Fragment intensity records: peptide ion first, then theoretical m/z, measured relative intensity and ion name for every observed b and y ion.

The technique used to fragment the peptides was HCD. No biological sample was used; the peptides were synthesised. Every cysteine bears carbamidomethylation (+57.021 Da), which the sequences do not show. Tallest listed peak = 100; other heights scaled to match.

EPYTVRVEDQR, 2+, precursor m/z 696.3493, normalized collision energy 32
m/z 175.119 intensity 5 ann y1
m/z 227.103 intensity 1 ann b2
m/z 303.178 intensity 100 ann y2
m/z 418.204 intensity 3 ann y3
m/z 451.246 intensity 1 ann y7 2+
m/z 501.770 intensity 1 ann y8 2+
m/z 547.247 intensity 1 ann y4
m/z 583.302 intensity 1 ann y9 2+
m/z 631.828 intensity 40 ann y10 2+
m/z 646.315 intensity 3 ann y5
m/z 746.383 intensity 1 ann b6
m/z 845.452 intensity 1 ann b7
m/z 974.494 intensity 3 ann b8
m/z 1089.521 intensity 56 ann b9
m/z 1217.580 intensity 1 ann b10

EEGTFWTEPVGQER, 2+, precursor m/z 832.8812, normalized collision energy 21
m/z 175.119 intensity 4 ann y1
m/z 259.092 intensity 4 ann b2
m/z 304.162 intensity 6 ann y2
m/z 316.114 intensity 3 ann b3
m/z 417.162 intensity 12 ann b4
m/z 432.220 intensity 3 ann y3
m/z 489.242 intensity 20 ann y4
m/z 551.270 intensity 3 ann y9 2+
m/z 564.230 intensity 15 ann b5
m/z 588.310 intensity 2 ann y5
m/z 624.804 intensity 7 ann y10 2+
m/z 675.328 intensity 1 ann y11 2+
m/z 685.363 intensity 100 ann y6
m/z 703.839 intensity 10 ann y12 2+
m/z 750.309 intensity 16 ann b6
m/z 768.360 intensity 2 ann y13 2+
m/z 814.405 intensity 40 ann y7
m/z 851.357 intensity 8 ann b7
m/z 915.453 intensity 72 ann y8
m/z 980.400 intensity 15 ann b8
m/z 1077.452 intensity 1 ann b9
m/z 1101.532 intensity 60 ann y9
m/z 1176.521 intensity 4 ann b10
m/z 1233.542 intensity 1 ann b11
m/z 1248.601 intensity 21 ann y10
m/z 1349.648 intensity 2 ann y11
m/z 1361.601 intensity 2 ann b12
m/z 1406.670 intensity 4 ann y12
m/z 1490.643 intensity 1 ann b13

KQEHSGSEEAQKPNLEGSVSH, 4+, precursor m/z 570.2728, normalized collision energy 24
m/z 156.077 intensity 84 ann y1
m/z 243.109 intensity 32 ann y2
m/z 262.135 intensity 14 ann b4 2+
m/z 305.651 intensity 29 ann b5 2+
m/z 334.162 intensity 26 ann b6 2+
m/z 342.177 intensity 6 ann y3
m/z 377.678 intensity 29 ann b7 2+
m/z 429.209 intensity 7 ann y4
m/z 442.199 intensity 69 ann b8 2+
m/z 470.230 intensity 43 ann y9 2+
m/z 486.231 intensity 64 ann y5
m/z 506.720 intensity 82 ann b9 2+
m/z 508.914 intensity 10 ann y14 3+
m/z 517.578 intensity 7 ann b14 3+
m/z 523.262 intensity 41 ann b4
m/z 534.278 intensity 24 ann y10 2+
m/z 537.925 intensity 6 ann y15 3+
m/z 542.239 intensity 52 ann b10 2+
m/z 555.273 intensity 29 ann b15 3+
m/z 585.943 intensity 42 ann y17 3+
m/z 598.287 intensity 80 ann b16 3+
m/z 598.307 intensity 80 ann y11 2+
m/z 606.268 intensity 33 ann b11 2+
m/z 615.273 intensity 34 ann y6
m/z 617.294 intensity 11 ann b17 3+
m/z 631.629 intensity 16 ann y18 3+
m/z 633.826 intensity 100 ann y12 2+
m/z 646.305 intensity 18 ann b18 3+
m/z 667.316 intensity 8 ann b6
m/z 670.315 intensity 27 ann b12 2+
m/z 674.643 intensity 10 ann y19 3+
m/z 679.328 intensity 9 ann b19 3+
m/z 698.347 intensity 82 ann y13 2+
m/z 708.338 intensity 29 ann b20 3+
m/z 717.330 intensity 58 ann y20 3+
m/z 728.357 intensity 9 ann y7
m/z 754.348 intensity 10 ann b7
m/z 762.868 intensity 28 ann y14 2+
m/z 806.384 intensity 21 ann y15 2+
m/z 832.405 intensity 8 ann b15 2+
m/z 834.895 intensity 26 ann y16 2+
m/z 878.411 intensity 11 ann y17 2+
m/z 883.390 intensity 6 ann b8
m/z 939.453 intensity 20 ann y9
m/z 968.953 intensity 11 ann b18 2+
m/z 1012.433 intensity 7 ann b9

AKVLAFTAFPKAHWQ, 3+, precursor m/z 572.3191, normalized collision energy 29
m/z 147.076 intensity 10 ann y1
m/z 200.139 intensity 100 ann b2
m/z 299.208 intensity 45 ann b3
m/z 333.156 intensity 21 ann y2
m/z 366.226 intensity 2 ann b7 2+
m/z 383.703 intensity 24 ann y6 2+
m/z 401.745 intensity 2 ann b8 2+
m/z 412.292 intensity 15 ann b4
m/z 457.238 intensity 9 ann y7 2+
m/z 470.215 intensity 11 ann y3
m/z 483.329 intensity 11 ann b5
m/z 492.756 intensity 4 ann y8 2+
m/z 541.252 intensity 7 ann y4
m/z 543.280 intensity 20 ann y9 2+
m/z 616.814 intensity 30 ann y10 2+
m/z 623.371 intensity 2 ann b12 2+
m/z 630.397 intensity 9 ann b6
m/z 652.333 intensity 48 ann y11 2+
m/z 669.347 intensity 6 ann y5
m/z 691.901 intensity 36 ann b13 2+
m/z 708.875 intensity 61 ann y12 2+
m/z 731.445 intensity 11 ann b7
m/z 758.409 intensity 74 ann y13 2+
m/z 766.399 intensity 92 ann y6
m/z 784.940 intensity 6 ann b14 2+
m/z 802.482 intensity 27 ann b8
m/z 822.456 intensity 2 ann y14 2+
m/z 913.468 intensity 28 ann y7
m/z 949.551 intensity 7 ann b9
m/z 984.505 intensity 20 ann y8
m/z 1046.603 intensity 2 ann b10
m/z 1085.553 intensity 27 ann y9
m/z 1232.621 intensity 10 ann y10
m/z 1303.658 intensity 7 ann y11

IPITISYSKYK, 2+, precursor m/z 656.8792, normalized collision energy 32
m/z 147.113 intensity 73 ann y1
m/z 211.144 intensity 66 ann b2
m/z 310.176 intensity 18 ann y2
m/z 324.228 intensity 9 ann b3
m/z 425.276 intensity 12 ann b4
m/z 438.271 intensity 9 ann y3
m/z 525.303 intensity 10 ann y4
m/z 551.811 intensity 7 ann y9 2+
m/z 600.337 intensity 100 ann y10 2+
m/z 688.366 intensity 14 ann y5
m/z 775.398 intensity 42 ann y6
m/z 888.483 intensity 26 ann y7
m/z 989.530 intensity 83 ann y8
m/z 1102.614 intensity 37 ann y9
m/z 1199.667 intensity 15 ann y10

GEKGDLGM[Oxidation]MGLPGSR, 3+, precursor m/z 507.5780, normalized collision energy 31
m/z 175.119 intensity 4 ann y1
m/z 187.071 intensity 2 ann b2
m/z 208.616 intensity 25 ann y4 2+
m/z 262.151 intensity 1 ann y2
m/z 265.158 intensity 1 ann y5 2+
m/z 315.166 intensity 3 ann b3
m/z 319.172 intensity 7 ann y3
m/z 329.164 intensity 1 ann b7 2+
m/z 372.188 intensity 1 ann b4
m/z 402.681 intensity 7 ann b8 2+
m/z 416.225 intensity 100 ann y4
m/z 432.707 intensity 1 ann y8 2+
m/z 468.202 intensity 2 ann b9 2+
m/z 487.215 intensity 2 ann b5
m/z 496.712 intensity 3 ann b10 2+
m/z 529.309 intensity 10 ann y5
m/z 553.254 intensity 1 ann b11 2+
m/z 586.331 intensity 37 ann y6
m/z 600.299 intensity 4 ann b6
m/z 657.320 intensity 19 ann b7
m/z 667.831 intensity 1 ann y13 2+
m/z 717.371 intensity 20 ann y7
m/z 804.356 intensity 13 ann b8
m/z 921.428 intensity 1 ann y9
m/z 935.396 intensity 1 ann b9
m/z 992.418 intensity 8 ann b10
m/z 1105.502 intensity 1 ann b11

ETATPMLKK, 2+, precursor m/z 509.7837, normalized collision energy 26
m/z 147.113 intensity 10 ann y1
m/z 231.098 intensity 12 ann b2
m/z 275.208 intensity 8 ann y2
m/z 302.135 intensity 3 ann b3
m/z 308.696 intensity 7 ann y5 2+
m/z 359.220 intensity 6 ann y6 2+
m/z 388.292 intensity 5 ann y3
m/z 394.739 intensity 5 ann y7 2+
m/z 403.182 intensity 5 ann b4
m/z 445.262 intensity 14 ann y8 2+
m/z 519.332 intensity 3 ann y4
m/z 616.385 intensity 100 ann y5
m/z 717.433 intensity 20 ann y6
m/z 744.360 intensity 2 ann b7
m/z 788.470 intensity 39 ann y7
m/z 872.455 intensity 3 ann b8
m/z 889.518 intensity 4 ann y8

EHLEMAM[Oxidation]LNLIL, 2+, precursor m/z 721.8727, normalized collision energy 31
m/z 132.102 intensity 17 ann y1
m/z 245.186 intensity 35 ann y2
m/z 267.109 intensity 38 ann b2
m/z 380.193 intensity 29 ann b3
m/z 429.678 intensity 44 ann b7 2+
m/z 486.220 intensity 10 ann b8 2+
m/z 509.235 intensity 19 ann b4
m/z 543.241 intensity 31 ann b9 2+
m/z 599.783 intensity 51 ann b10 2+
m/z 640.276 intensity 22 ann b5
m/z 711.313 intensity 52 ann b6
m/z 858.348 intensity 100 ann b7
m/z 971.432 intensity 40 ann b8
m/z 1085.475 intensity 91 ann b9
m/z 1198.559 intensity 49 ann b10

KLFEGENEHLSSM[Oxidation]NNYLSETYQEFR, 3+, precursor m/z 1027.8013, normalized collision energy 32
m/z 175.119 intensity 23 ann y1
m/z 242.186 intensity 19 ann b2
m/z 322.187 intensity 39 ann y2
m/z 389.255 intensity 14 ann b3
m/z 451.230 intensity 14 ann y3
m/z 518.297 intensity 9 ann b4
m/z 542.757 intensity 37 ann b9 2+
m/z 575.319 intensity 1 ann b5
m/z 579.289 intensity 21 ann y4
m/z 599.299 intensity 12 ann b10 2+
m/z 642.815 intensity 15 ann b11 2+
m/z 686.331 intensity 7 ann b12 2+
m/z 704.361 intensity 5 ann b6
m/z 742.352 intensity 23 ann y5
m/z 759.848 intensity 4 ann b13 2+
m/z 816.870 intensity 10 ann b14 2+
m/z 818.404 intensity 5 ann b7
m/z 843.400 intensity 40 ann y6
m/z 873.891 intensity 23 ann b15 2+
m/z 947.447 intensity 27 ann b8
m/z 955.423 intensity 16 ann b16 2+
m/z 972.442 intensity 31 ann y7
m/z 1011.965 intensity 4 ann b17 2+
m/z 1059.474 intensity 100 ann y8
m/z 1067.979 intensity 5 ann y17 2+
m/z 1084.506 intensity 15 ann b9
m/z 1172.558 intensity 60 ann y9
m/z 1189.521 intensity 2 ann y19 2+
m/z 1197.590 intensity 10 ann b10
m/z 1282.553 intensity 3 ann y21 2+
m/z 1284.622 intensity 5 ann b11
m/z 1335.622 intensity 16 ann y10
m/z 1380.608 intensity 2 ann b23 2+
m/z 1420.609 intensity 3 ann y23 2+
m/z 1449.664 intensity 3 ann y11

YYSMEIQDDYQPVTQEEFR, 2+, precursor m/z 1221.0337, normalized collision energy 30
m/z 322.187 intensity 7 ann y2
m/z 414.166 intensity 8 ann b3
m/z 451.230 intensity 5 ann y3
m/z 580.273 intensity 8 ann y4
m/z 674.249 intensity 6 ann b5
m/z 809.379 intensity 27 ann y6
m/z 1005.500 intensity 100 ann y8
m/z 1133.559 intensity 15 ann y9
m/z 1296.622 intensity 17 ann y10
m/z 1526.676 intensity 14 ann y12
m/z 1654.734 intensity 8 ann y13
m/z 1767.818 intensity 5 ann y14